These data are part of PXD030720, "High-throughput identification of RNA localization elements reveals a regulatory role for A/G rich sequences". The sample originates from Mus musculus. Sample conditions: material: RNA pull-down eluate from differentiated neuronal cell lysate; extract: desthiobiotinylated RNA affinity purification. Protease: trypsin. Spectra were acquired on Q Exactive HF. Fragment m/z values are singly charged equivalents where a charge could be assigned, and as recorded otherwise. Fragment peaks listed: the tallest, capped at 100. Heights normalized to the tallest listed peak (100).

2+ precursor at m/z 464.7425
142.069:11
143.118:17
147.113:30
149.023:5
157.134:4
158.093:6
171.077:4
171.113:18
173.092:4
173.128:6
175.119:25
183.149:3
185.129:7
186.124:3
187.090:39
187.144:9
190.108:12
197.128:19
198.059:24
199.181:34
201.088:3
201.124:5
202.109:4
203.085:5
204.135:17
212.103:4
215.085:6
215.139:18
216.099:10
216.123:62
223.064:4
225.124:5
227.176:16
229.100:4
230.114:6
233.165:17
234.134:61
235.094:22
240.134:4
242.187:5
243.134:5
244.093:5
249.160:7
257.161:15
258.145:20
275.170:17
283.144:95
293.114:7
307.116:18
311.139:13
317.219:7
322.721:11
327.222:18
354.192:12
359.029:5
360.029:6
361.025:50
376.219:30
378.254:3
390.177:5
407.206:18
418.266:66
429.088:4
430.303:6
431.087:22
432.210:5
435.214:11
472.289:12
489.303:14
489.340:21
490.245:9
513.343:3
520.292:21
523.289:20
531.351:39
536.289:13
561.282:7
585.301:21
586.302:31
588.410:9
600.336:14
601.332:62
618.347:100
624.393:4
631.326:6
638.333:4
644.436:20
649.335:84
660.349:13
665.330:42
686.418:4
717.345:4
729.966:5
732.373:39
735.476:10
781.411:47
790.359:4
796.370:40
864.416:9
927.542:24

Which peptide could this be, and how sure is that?
FYELTQK (99%)

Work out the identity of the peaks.
m/z 147.113: y1+
m/z 275.170: y2+
m/z 376.219: y3+
m/z 489.303: y4+
m/z 618.347: y5+
m/z 781.411: y6+
m/z 311.139: b2+
m/z 257.161: y2-H2O+
m/z 258.145: y2-NH3+
m/z 600.336: y5-H2O+
m/z 283.144: a2+